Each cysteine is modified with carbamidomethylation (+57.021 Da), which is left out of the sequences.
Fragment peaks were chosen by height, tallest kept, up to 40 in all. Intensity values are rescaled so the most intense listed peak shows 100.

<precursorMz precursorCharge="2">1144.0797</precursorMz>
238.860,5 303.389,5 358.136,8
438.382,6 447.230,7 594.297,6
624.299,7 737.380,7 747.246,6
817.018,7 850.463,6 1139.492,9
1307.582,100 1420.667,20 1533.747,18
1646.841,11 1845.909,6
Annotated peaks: y4 at 447.230, y9 at 1139.492, y11 at 1307.582, y12 at 1420.667, y13 at 1533.747, y14 at 1646.841, b6-NH3 at 624.299, b7-NH3 at 737.380, b8-NH3 at 850.463, internal NNE at 358.136
Candidate sequences:
1. LAVNNEILLPAPMYWDANSR, 0.90
Elemental formula: C103H159N27O30S | Monoisotopic mass: 2286.1467 Da | Mass error: -0.8 ppm | Intensity explained: 83% | Protein match: Glycosyl transferase CAP10 domain-containing protein (CTHT_0049090, G0SB68) | Precursor neutral mass: 2286.145 Da | Order taken from the database: L1-E6, P10-A11, P12-D16, A17-R20

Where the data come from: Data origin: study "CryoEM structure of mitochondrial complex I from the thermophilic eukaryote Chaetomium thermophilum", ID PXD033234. The specimen is from Thermochaetoides thermophila. Experimental condition: material: purified mitochondrial complex I. Protein cleavage by trypsin. Mass spectrometer: Orbitrap Fusion Lumos. Fragmentation method: HCD.